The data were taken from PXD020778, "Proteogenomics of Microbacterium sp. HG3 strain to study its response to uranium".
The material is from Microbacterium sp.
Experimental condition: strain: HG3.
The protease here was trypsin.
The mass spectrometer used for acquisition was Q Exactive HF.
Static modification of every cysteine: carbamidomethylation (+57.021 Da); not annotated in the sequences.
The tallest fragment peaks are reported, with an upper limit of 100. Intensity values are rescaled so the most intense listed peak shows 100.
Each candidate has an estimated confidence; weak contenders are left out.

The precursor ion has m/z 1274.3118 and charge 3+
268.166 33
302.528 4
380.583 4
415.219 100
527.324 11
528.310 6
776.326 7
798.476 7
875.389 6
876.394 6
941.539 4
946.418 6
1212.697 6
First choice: M(+15.99)NETAAAAVAGTATVADIFTTAQDTAVASLKDLGLPVAE, 60%
Peak annotations:
415.219 → y4
528.310 → y5 +L
941.539 → y9
1212.697 → y12 +ASL
776.326 → b8
875.389 → b9 +V
946.418 → b10 +A
268.166 → int. GLP
876.394 → b9 13C